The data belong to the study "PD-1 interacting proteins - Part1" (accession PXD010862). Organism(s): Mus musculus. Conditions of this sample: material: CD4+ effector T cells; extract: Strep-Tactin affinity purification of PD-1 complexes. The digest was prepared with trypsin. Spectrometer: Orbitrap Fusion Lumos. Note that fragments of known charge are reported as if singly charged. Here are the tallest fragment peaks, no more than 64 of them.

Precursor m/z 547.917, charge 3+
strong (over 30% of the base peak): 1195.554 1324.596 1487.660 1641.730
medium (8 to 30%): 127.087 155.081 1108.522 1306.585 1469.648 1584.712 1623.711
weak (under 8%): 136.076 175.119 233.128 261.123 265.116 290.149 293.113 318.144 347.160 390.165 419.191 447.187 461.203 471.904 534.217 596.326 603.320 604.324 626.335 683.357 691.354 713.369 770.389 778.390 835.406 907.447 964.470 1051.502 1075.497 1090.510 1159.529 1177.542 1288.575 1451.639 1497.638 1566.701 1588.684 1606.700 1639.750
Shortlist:
#1 GPYESGSGHSSGLGH(cam)R (0.70)
Measured neutral mass: 1640.729 Da
What each peak is: a(2) at 127.087, Imm-Y at 136.076, b(2) at 155.081, y(1) at 175.119, int PY-CO at 233.128, int PY at 261.123, int YE-CO at 265.116, a(3) at 290.149, int YE at 293.113, b(3) at 318.144, int PYE at 390.165, a(4) at 419.191, b(4) at 447.187, b(5) at 534.217, y(5) at 596.326, y(6) at 683.357, y(7) at 770.389, y(8) at 907.447, y(9) at 964.470, y(10) at 1051.502, y(11)-H2O at 1090.510, y(11) at 1108.522, y(12)-H2O at 1177.542, y(12) at 1195.554, y(13)-H2O at 1306.585, y(13) at 1324.596, y(14)-H2O at 1469.648, y(14) at 1487.660, y(15)-H2O at 1566.701, y(15) at 1584.712, precursor at 1641.730